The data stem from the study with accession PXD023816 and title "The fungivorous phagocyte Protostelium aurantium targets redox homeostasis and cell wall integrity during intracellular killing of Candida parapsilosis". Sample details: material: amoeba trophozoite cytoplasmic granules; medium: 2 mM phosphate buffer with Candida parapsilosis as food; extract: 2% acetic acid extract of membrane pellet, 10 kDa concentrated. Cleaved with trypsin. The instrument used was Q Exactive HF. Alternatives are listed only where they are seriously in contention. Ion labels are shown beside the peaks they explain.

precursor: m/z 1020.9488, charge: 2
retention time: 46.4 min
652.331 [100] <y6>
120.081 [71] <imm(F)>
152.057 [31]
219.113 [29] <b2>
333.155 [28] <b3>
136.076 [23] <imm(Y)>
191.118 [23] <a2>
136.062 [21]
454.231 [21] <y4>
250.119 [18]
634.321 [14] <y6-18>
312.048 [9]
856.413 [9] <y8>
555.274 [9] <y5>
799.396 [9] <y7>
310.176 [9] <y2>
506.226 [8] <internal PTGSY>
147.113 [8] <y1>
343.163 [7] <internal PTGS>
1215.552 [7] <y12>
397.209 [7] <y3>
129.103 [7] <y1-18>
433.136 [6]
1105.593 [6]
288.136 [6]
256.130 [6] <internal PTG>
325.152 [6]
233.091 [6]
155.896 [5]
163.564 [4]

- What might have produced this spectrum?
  {"FANYGDGTSGTNGFPTGSYK": "secure, 99%"}

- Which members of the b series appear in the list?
  b2 and b3.

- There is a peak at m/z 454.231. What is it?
  m/z 454.231 is labelled y4, which refers to the last 4 residues (GSYK), charge 1+.

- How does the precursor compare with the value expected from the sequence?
  Against the calculated m/z of 1020.9503, the error is -1.5 ppm.